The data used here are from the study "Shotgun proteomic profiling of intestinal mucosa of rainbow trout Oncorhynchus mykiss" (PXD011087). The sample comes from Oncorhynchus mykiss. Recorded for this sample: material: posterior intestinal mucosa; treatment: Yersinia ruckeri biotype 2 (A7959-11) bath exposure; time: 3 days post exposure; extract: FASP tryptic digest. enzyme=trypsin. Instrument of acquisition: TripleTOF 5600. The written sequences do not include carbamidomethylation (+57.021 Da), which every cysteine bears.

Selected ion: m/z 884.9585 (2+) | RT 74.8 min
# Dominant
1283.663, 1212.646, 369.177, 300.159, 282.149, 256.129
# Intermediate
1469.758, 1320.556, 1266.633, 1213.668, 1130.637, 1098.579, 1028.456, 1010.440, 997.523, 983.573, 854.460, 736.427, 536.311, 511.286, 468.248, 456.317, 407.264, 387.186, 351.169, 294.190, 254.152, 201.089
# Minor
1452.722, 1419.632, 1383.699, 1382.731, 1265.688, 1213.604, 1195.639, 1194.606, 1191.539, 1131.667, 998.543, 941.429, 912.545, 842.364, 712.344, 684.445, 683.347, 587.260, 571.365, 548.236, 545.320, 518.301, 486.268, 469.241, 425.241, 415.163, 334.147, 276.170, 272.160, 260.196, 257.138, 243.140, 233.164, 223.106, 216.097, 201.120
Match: (ac)-ASVSVANTNFSLELFK
Match confidence: confident
Formula: C80H125N19O26 | Calculated monoisotopic mass: 1767.9043 Da | Precursor mass error: -1.1 ppm | Share of listed intensity explained: 54% | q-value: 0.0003
Assigned peaks: 201.09 b2, 216.10 int NT, 272.16 a3, 276.17 y2-H2O, 282.15 b3-H2O, 300.16 b3, 369.18 b4-H2O, 387.19 b4, 407.26 y3, 468.25 b5-H2O, 518.30 y4-H2O, 536.31 y4, 683.35 y12-NH3²⁺, 736.43 y6, 997.52 y8, 1098.58 y9, 1194.61 y10-H2O, 1212.65 y10, 1266.63 y11-NH3, 1283.66 y11, 1382.73 y12, 1452.72 y13-NH3, 1469.76 y13